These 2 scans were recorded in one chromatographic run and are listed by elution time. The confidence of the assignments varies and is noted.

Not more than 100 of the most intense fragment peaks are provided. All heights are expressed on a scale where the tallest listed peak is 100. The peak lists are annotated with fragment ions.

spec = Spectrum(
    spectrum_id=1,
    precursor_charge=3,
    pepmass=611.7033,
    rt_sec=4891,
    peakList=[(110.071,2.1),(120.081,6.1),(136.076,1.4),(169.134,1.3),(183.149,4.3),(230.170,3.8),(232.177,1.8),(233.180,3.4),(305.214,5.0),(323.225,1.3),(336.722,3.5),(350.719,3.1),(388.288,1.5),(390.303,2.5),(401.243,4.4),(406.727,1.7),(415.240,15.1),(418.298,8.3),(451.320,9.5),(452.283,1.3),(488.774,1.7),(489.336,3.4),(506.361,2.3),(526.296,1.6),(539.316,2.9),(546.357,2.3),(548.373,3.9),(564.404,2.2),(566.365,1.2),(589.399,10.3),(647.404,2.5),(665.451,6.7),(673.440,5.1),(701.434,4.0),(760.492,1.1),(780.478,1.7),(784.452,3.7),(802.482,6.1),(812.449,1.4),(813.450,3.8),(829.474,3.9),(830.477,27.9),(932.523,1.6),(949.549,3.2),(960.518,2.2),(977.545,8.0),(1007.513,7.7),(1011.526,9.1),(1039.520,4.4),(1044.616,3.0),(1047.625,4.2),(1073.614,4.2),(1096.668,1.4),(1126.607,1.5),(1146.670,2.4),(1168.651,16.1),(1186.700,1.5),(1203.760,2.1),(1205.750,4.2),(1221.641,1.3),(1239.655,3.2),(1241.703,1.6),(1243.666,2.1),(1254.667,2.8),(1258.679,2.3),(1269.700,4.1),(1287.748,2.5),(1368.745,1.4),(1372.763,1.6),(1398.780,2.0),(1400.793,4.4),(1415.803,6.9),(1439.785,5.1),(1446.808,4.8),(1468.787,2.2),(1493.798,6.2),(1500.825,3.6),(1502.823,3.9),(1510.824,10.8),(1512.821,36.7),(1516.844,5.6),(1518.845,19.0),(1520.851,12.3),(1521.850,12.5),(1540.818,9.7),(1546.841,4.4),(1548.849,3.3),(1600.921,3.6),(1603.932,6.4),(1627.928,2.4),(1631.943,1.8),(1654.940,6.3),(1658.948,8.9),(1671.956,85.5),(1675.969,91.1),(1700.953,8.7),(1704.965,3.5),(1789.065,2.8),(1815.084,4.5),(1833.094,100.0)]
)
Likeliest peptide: unknown
Precursor neutral mass: 1832.088 Da

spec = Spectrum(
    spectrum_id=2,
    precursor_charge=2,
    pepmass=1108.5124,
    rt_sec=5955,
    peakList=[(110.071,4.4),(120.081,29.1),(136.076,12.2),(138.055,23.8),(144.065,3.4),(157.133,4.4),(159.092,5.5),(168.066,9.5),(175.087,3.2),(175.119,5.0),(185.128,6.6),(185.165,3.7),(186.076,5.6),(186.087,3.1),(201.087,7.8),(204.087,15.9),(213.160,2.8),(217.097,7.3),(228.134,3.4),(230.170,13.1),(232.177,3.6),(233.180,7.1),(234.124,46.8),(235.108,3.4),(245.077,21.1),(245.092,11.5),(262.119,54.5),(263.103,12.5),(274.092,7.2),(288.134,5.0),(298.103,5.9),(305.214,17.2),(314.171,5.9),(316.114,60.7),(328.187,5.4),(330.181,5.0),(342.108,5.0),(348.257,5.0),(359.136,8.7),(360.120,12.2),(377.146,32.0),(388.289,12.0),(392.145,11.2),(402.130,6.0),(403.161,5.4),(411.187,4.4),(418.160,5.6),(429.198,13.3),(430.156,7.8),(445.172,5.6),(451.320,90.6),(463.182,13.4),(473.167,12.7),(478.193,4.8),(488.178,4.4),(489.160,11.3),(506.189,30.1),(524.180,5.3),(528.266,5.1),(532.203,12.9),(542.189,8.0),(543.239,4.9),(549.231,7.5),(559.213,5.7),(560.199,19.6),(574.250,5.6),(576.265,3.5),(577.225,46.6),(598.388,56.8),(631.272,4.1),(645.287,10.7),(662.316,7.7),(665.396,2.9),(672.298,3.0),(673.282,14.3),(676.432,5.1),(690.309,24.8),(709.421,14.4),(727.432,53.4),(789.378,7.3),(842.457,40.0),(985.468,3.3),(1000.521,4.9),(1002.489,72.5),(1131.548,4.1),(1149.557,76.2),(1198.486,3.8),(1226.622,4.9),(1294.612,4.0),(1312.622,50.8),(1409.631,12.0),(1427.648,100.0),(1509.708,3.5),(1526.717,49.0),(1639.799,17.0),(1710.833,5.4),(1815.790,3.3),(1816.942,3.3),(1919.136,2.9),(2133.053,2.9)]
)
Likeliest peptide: no confident match
Precursor neutral mass: 2215.010 Da

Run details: The sample originates from Rattus norvegicus. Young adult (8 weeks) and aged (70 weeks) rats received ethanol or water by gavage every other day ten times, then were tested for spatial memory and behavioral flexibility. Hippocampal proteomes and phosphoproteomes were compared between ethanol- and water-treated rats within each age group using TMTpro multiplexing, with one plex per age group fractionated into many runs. The sample was digested using trypsin. The measurements were made on Q Exactive HF.